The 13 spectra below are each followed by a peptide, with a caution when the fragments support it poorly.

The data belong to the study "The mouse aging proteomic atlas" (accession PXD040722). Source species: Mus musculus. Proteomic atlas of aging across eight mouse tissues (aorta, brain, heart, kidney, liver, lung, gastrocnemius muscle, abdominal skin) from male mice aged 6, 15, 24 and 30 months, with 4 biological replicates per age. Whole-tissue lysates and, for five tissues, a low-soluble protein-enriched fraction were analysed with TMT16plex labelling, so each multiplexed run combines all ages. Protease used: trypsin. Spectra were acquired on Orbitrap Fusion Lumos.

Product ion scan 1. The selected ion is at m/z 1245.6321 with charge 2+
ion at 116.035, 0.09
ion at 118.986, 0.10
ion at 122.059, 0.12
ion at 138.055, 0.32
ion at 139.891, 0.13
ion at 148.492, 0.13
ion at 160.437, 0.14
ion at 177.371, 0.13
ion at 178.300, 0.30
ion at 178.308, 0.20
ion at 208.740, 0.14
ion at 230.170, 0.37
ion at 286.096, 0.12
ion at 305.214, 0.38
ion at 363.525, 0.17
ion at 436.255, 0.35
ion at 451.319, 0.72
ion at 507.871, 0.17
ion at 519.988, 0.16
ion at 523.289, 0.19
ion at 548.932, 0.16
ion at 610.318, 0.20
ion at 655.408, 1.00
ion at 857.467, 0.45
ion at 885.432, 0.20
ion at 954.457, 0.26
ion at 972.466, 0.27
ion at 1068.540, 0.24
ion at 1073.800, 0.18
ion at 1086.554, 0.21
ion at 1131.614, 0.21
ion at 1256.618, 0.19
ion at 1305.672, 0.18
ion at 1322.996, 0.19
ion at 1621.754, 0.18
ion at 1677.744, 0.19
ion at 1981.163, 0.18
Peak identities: 451.319 (y1); 655.408 (y3); 857.467 (y5); 436.255 (b1); 523.289 (b2); 610.318 (b3); 885.432 (b6); 972.466 (b7); 954.457 (b7-H2O); 305.214 (tag ion)
Best hit: (tmtpro)-MSSSTSSLTSSSSVSDGFK(tmtpro) - probable, 90%
Theoretical neutral mass: 2489.2452 Da
Error: +1.8 ppm
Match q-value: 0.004
Source protein: Protein TANC1 (Tanc1, Q0VGY8)
Order taken from the database: S4-S6, L8-V14, S15-D16, G17-F18

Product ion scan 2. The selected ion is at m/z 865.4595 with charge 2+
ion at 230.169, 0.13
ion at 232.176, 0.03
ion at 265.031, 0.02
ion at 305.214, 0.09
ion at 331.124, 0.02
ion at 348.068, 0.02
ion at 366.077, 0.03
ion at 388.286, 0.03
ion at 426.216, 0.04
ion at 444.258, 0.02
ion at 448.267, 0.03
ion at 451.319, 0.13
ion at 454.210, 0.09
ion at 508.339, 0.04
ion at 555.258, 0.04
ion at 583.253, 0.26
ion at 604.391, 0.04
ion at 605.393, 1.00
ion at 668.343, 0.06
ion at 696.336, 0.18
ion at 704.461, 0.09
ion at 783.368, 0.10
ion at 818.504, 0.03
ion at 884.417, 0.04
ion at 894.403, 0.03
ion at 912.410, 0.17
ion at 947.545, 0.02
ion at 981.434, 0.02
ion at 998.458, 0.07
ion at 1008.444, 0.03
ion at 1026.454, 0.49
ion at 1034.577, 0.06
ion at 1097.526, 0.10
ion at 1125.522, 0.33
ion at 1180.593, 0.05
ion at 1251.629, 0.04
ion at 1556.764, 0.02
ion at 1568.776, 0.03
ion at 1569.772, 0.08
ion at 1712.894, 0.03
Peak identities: 451.319 (y1); 508.339 (y2); 605.393 (y3); 704.461 (y4); 818.504 (y5); 947.545 (y6); 1034.577 (y7); 454.210 (b1); 583.253 (b2); 696.336 (b3); 783.368 (b4); 912.410 (b5); 1026.454 (b6); 1125.522 (b7); 894.403 (b5-H2O); 1008.444 (b6-H2O); 426.216 (a1); 555.258 (a2); 668.343 (a3); 884.417 (a5); 998.458 (a6); 1097.526 (a7); 331.124 (internal-SEN); 305.214 (tag ion)
Best hit: [+304.2071]-C[+45.9877]EISENVPGK[+304.2071] - probable, 90%
Source protein: Myosin-binding protein C, slow-type (Mybpc1, A0A571BEN1)

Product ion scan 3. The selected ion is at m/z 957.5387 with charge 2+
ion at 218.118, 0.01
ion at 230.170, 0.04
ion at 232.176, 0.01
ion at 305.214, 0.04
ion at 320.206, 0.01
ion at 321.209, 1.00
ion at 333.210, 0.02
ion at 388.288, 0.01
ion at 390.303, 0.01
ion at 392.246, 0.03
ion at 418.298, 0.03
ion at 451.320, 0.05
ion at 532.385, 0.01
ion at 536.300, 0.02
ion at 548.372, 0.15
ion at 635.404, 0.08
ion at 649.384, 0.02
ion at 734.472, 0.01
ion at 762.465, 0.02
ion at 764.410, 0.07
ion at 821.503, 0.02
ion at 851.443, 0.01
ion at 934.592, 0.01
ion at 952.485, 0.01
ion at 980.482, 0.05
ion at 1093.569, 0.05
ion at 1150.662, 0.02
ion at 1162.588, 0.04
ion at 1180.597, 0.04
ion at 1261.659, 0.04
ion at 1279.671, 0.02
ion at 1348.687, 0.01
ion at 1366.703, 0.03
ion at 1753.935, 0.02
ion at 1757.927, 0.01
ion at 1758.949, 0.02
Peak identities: 451.320 (y1); 548.372 (y2); 635.404 (y3); 734.472 (y4); 821.503 (y5); 934.592 (y6); 1150.662 (y8); 392.246 (b1); 536.300 (b3); 649.384 (b4); 764.410 (b5); 851.443 (b6); 980.482 (b7); 1093.569 (b8); 1180.597 (b9); 1279.671 (b10); 1366.703 (b11); 1162.588 (b9-H2O); 1261.659 (b10-H2O); 1348.687 (b11-H2O); 952.485 (a7); 305.214 (tag ion)
Best hit: (tmtpro)-SGSLDSELSVSPK(tmtpro) - secure, 99%
Theoretical neutral mass: 1913.0603 Da
Error: +1.3 ppm
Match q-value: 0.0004
Source protein: A-kinase anchor protein 13 (Akap13, E9Q394)
Order taken from the database: G2-S3

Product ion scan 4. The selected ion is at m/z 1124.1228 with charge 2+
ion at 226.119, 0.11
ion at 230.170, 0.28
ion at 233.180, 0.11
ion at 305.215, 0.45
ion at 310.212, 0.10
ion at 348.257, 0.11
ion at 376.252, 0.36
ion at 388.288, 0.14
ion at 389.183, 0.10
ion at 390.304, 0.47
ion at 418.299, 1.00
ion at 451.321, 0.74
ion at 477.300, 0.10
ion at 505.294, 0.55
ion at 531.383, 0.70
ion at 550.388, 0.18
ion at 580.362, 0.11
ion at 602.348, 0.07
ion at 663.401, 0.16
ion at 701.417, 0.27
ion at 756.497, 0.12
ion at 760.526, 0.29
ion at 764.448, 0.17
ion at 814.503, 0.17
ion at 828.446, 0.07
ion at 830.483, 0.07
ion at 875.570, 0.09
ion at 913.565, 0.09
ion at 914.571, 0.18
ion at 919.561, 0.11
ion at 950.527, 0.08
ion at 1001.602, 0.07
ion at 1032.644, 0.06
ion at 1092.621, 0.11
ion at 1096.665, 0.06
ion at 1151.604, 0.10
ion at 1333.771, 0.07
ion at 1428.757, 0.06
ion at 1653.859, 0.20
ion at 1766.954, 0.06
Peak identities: 451.321 (y1); 580.362 (y2); 828.446 (y4); 418.299 (b1); 531.383 (b2); 756.497 (b4); 919.561 (b5); 1032.644 (b6); 663.401 (y3-CH4SO); 764.448 (y4-CH4SO); 950.527 (y5-CH4SO); 1151.604 (y7-CH4SO); 390.304 (a1); 226.119 (internal-PQ); 389.183 (internal-PQY); 305.215 (tag ion)
Best hit: (tmtpro)-ILPQYLSNWTM(ox)EK(tmtpro) - secure, 99%
Theoretical neutral mass: 2246.2266 Da
Error: +2.0 ppm
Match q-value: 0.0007
Source protein: Apoptosis-inducing factor 1, mitochondrial (Aifm1, Q9Z0X1)
Order taken from the database: P3-Q4, S7-W9, T10-M11

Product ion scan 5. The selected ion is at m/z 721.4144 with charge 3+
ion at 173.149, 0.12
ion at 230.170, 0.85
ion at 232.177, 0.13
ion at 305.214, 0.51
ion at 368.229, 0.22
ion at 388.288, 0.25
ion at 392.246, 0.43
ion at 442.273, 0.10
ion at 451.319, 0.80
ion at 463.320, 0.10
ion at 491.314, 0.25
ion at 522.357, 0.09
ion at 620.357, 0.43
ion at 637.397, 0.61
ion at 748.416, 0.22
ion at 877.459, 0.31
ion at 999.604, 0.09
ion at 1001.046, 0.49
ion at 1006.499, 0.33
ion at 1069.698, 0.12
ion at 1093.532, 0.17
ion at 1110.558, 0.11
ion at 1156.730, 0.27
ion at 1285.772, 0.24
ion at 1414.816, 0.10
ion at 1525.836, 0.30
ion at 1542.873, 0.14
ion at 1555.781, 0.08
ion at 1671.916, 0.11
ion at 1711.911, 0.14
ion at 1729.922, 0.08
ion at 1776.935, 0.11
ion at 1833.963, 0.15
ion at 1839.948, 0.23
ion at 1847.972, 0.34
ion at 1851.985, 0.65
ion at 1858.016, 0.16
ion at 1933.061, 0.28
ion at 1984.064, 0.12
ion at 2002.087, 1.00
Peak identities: 451.319 (y1); 637.397 (y2); 1069.698 (y3); 1156.730 (y4); 1285.772 (y5); 1414.816 (y6); 1542.873 (y7); 1671.916 (y8); 392.246 (b1); 491.314 (b2); 620.357 (b3); 748.416 (b4); 877.459 (b5); 1006.499 (b6); 1093.532 (b7); 1525.836 (b8); 1711.911 (b9); 463.320 (a2); 305.214 (tag ion)
Best hit: (tmtpro)-SVEQEESK(tmtpro)WK(tmtpro) - secure, 99%
Theoretical neutral mass: 2161.2201 Da
Error: +0.6 ppm
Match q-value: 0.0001
Order taken from the database: none

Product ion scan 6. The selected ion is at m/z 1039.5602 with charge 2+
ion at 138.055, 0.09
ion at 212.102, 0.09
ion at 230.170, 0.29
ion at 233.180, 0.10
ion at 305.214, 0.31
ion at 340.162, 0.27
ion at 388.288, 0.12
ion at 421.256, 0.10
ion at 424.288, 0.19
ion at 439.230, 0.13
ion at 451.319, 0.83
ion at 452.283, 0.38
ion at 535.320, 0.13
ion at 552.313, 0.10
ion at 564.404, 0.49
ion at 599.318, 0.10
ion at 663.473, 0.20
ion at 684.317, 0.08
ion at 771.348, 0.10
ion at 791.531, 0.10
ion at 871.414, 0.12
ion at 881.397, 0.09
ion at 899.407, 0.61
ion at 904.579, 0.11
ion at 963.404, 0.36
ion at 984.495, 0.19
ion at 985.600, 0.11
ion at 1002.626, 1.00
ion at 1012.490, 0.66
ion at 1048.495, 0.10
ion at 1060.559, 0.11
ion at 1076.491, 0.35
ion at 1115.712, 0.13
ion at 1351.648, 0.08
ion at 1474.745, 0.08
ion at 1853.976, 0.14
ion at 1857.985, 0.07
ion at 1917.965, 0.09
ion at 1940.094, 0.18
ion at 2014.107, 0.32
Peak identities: 451.319 (y1); 564.404 (y2); 663.473 (y3); 791.531 (y4); 1002.626 (y6); 1115.712 (y7); 452.283 (b1); 599.318 (b2); 963.404 (b5); 1076.491 (b6); 985.600 (y6-NH3); 535.320 (b2-CH4SO); 684.317 (b3-CH4SO); 771.348 (b4-CH4SO); 899.407 (b5-CH4SO); 1012.490 (b6-CH4SO); 1351.648 (b9-CH4SO); 424.288 (a1); 1048.495 (a6); 212.102 (internal-PN); 340.162 (internal-PNQ); 439.230 (internal-PNQV); 552.313 (internal-PNQVL); 305.214 (tag ion)
Best hit: [+304.2071]-FM[+15.9949]C[+45.9877]SQLPNQVLK[+304.2071] - probable, 90%
Source protein: EH domain-containing protein 4 (Ehd4, Q9EQP2)

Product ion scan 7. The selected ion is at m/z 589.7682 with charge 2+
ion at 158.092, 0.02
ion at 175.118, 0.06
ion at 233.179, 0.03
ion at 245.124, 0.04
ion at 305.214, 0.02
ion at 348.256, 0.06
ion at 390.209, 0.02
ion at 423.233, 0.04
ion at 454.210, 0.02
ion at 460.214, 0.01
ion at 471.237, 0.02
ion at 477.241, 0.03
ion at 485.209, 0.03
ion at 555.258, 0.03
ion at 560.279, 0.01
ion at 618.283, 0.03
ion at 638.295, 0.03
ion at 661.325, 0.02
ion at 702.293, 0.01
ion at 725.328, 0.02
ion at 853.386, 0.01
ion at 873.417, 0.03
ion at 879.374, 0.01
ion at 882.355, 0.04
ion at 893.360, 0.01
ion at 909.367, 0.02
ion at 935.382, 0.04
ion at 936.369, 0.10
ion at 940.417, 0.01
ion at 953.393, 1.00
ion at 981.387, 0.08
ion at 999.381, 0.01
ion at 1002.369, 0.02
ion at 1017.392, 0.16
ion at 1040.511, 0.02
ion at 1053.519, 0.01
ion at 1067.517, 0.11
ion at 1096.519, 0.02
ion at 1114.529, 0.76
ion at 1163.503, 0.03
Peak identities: 175.118 (y1); 390.209 (y3); 477.241 (y4); 725.328 (y6); 454.210 (b1); 555.258 (b2); 702.293 (b3); 158.092 (y1-NH3); 245.124 (y2-NH3); 460.214 (y4-NH3); 560.279 (y5-CH4SO); 661.325 (y6-CH4SO); 638.295 (b3-CH4SO); 853.386 (b5-CH4SO); 940.417 (b6-CH4SO); 305.214 (tag ion)
Best hit: [+304.2071]-C[+45.9877]TM[+15.9949]SQSR - probable, 90%
Source protein: Prostate and testis expressed protein 4 (Pate4, Q09098)

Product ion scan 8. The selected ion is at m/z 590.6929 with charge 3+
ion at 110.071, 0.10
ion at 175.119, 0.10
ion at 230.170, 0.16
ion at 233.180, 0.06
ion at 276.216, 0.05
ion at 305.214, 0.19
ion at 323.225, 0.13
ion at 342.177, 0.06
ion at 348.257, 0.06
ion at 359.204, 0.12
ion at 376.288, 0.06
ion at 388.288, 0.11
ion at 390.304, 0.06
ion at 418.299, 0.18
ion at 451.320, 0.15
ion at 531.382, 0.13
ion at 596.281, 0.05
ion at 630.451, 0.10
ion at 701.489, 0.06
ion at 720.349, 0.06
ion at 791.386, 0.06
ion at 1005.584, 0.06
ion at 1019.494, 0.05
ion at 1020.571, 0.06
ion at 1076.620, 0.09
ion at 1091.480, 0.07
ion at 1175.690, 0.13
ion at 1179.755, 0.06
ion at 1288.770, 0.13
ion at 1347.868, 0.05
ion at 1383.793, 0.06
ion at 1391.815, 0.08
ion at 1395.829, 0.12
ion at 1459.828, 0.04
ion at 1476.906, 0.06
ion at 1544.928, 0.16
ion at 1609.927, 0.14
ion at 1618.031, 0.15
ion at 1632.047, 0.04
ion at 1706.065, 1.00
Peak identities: 175.119 (y1); 359.204 (y3); 418.299 (b1); 531.382 (b2); 630.451 (b3); 701.489 (b4); 342.177 (y3-NH3); 1005.584 (y6-CH4SO); 1076.620 (y7-CH4SO); 1175.690 (y8-CH4SO); 1288.770 (y9-CH4SO); 1347.868 (b7-CH4SO); 390.304 (a1); 305.214 (tag ion)
Best hit: (tmtpro)-LIVAM(ox)MK(tmtpro)PSR - uncertain, 60%; else (tmtpro)-LIVAMM(ox)K(tmtpro)PSR - uncertain, 40%
The site of the modification is ambiguous.
Source protein: Annexin A5 (Anxa5, P48036)

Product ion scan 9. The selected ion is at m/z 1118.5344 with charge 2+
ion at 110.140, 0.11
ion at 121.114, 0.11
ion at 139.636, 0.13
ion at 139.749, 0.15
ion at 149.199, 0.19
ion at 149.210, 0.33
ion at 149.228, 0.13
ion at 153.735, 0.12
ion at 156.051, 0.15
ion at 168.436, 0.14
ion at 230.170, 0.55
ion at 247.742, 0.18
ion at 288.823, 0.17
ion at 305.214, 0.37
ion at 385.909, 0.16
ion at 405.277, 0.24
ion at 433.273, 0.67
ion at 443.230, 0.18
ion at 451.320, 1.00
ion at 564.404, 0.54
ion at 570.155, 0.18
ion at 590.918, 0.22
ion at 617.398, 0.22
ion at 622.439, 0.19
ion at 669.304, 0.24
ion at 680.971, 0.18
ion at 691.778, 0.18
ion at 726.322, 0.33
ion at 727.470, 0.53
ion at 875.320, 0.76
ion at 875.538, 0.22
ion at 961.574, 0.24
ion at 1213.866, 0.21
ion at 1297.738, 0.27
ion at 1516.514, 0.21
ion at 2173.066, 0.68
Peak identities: 451.320 (y1); 564.404 (y2); 727.470 (y3); 961.574 (y5); 433.273 (b1); 669.304 (b3); 726.322 (b4); 875.320 (b5); 405.277 (a1); 305.214 (tag ion)
Best hit: [+304.2071]-QC[+45.9877]SGC[+45.9877]PGM[+15.9949]VSFYIK[+304.2071] - probable, 90%
Source protein: Cystathionine gamma-lyase (Cth, Q8VCN5)

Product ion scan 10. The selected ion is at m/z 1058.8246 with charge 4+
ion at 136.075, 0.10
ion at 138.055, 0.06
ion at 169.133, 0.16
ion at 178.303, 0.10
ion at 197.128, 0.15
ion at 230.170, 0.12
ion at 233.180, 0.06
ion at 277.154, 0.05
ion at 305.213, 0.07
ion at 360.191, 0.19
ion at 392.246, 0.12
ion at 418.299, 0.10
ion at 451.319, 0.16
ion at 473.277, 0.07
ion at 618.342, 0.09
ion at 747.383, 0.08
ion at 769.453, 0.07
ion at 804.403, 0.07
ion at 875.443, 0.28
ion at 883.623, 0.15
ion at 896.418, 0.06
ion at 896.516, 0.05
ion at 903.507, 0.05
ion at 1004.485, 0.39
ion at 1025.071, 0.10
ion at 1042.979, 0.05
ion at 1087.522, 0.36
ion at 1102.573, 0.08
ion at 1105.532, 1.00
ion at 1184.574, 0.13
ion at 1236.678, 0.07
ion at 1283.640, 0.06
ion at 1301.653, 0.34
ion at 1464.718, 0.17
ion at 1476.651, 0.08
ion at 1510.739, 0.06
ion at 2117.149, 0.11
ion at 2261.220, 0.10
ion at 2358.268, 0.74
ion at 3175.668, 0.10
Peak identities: 451.319 (y1); 883.623 (y2); 896.516 (y10^2+); 1025.071 (y13^2+); 2261.220 (y15); 2358.268 (y16); 392.246 (b1); 618.342 (b3); 747.383 (b4); 804.403 (b5); 875.443 (b6); 1004.485 (b7); 1105.532 (b8); 1301.653 (b10); 1464.718 (b11); 1087.522 (b8-H2O); 1184.574 (b9-H2O); 1283.640 (b10-H2O); 169.133 (internal-PV-CO); 197.128 (internal-PV); 277.154 (internal-YL); 360.191 (internal-PVY); 473.277 (internal-PVYL); 136.075 (Imm-Y); 305.213 (tag ion)
Best hit: (tmtpro)-SPEEGAETPVYLALLPPDAEGPHGQFVQDK(tmtpro)K(tmtpro) - secure, 99%
Theoretical neutral mass: 4231.2623 Da
Error: +1.7 ppm
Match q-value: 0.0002
Source protein: Carbonyl reductase [NADPH] 1 (Cbr1, P48758)
Order taken from the database: P2-E3, P9-V10, L12-L15, P17-D18, A19-G21, P22-D29

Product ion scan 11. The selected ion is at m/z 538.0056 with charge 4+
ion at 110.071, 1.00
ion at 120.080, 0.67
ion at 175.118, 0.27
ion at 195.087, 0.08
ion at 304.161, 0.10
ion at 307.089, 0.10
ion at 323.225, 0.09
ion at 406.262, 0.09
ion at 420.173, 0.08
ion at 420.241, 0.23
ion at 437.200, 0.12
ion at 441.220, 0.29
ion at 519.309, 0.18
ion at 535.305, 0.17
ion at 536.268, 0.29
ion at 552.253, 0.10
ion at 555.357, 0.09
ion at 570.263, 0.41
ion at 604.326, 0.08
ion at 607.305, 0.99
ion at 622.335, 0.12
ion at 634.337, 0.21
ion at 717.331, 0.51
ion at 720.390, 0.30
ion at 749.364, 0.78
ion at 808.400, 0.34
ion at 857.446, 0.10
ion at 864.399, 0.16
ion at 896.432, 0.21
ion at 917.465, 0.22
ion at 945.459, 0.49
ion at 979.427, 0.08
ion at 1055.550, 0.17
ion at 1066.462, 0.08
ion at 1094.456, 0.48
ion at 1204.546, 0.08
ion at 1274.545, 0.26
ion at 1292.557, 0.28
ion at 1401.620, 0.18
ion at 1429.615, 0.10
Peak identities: 175.118 (y1); 437.200 (y3); 536.268 (y4); 607.305 (y5); 720.390 (y6); 857.446 (y7); 1055.550 (y9); 1204.546 (y10); 406.262 (b1); 535.305 (b2); 622.335 (b3); 808.400 (b5); 945.459 (b6); 1094.456 (b7); 1292.557 (b9); 1429.615 (b10); 307.089 (y2-NH3); 420.173 (y3-NH3); 604.326 (b3-H2O); 1274.545 (b9-H2O); 917.465 (a6); 1066.462 (a7); 1401.620 (a10); 195.087 (internal-GH); 110.071 (Imm-H)
Best hit: [+304.2071]-TESEGHC[+45.9877]PTHIAVLC[+45.9877]R - probable, 90%
Source protein: Peroxisomal carnitine O-octanoyltransferase (Crot, Q9DC50)

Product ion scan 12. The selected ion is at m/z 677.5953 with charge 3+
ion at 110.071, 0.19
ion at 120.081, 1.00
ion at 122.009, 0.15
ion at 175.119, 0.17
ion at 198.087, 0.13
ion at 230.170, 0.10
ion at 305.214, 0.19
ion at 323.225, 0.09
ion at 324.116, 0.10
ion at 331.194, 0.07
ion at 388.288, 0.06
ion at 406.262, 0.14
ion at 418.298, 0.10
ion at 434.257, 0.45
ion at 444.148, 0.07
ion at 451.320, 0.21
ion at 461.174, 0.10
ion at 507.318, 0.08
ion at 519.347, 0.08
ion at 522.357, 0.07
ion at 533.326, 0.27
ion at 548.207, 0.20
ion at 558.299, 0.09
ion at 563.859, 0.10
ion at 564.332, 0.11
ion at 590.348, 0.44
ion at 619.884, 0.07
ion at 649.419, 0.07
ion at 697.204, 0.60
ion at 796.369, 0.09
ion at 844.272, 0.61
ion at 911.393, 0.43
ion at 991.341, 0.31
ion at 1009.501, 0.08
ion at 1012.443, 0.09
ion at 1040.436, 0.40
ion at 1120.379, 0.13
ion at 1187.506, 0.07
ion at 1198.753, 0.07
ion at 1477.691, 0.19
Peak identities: 175.119 (y1); 324.116 (y2); 461.174 (y3); 548.207 (y4); 697.204 (y5); 844.272 (y6); 991.341 (y7); 1120.379 (y8); 434.257 (b1); 533.326 (b2); 590.348 (b3); 796.369 (b5); 911.393 (b6); 1040.436 (b7); 1187.506 (b8); 444.148 (y3-NH3); 406.262 (a1); 1012.443 (a7); 110.071 (Imm-H); 120.081 (Imm-F); 305.214 (tag ion)
Best hit: [+304.2071]-EVGC[+45.9877]GDEFFC[+45.9877]SHC[+45.9877]R - probable, 90%
Source protein: Iron-sulfur cluster co-chaperone protein HscB (Hscb, A0A0R4J0T0)

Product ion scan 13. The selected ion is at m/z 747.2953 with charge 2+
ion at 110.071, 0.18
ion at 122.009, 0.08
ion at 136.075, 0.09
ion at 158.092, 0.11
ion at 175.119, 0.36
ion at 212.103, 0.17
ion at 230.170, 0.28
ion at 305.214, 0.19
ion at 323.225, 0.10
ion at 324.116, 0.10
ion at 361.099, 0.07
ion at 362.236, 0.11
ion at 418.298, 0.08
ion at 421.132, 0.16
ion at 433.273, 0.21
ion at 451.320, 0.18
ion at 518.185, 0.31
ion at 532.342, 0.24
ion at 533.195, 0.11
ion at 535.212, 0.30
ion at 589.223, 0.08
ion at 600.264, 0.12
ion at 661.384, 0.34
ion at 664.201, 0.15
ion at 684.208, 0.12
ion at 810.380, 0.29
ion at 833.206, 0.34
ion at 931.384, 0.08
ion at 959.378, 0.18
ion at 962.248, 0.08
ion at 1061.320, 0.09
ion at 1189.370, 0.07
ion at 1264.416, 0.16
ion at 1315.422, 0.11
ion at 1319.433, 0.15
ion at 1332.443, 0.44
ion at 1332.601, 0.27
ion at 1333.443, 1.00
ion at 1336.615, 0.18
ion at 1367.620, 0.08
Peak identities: 175.119 (y1); 324.116 (y2); 535.212 (y4); 684.208 (y5); 833.206 (y6); 962.248 (y7); 1061.320 (y8); 362.236 (b1); 433.273 (b2); 532.342 (b3); 661.384 (b4); 810.380 (b5); 959.378 (b6); 158.092 (y1-NH3); 421.132 (y3-NH3); 518.185 (y4-NH3); 931.384 (a6); 212.103 (internal-PN); 361.099 (internal-C[+45.9877]PN); 305.214 (tag ion)
Best hit: [+304.2071]-GAVEC[+45.9877]C[+45.9877]PNC[+45.9877]R - probable, 90%
Source protein: DnaJ homolog subfamily A member 1 (Dnaja1, P63037)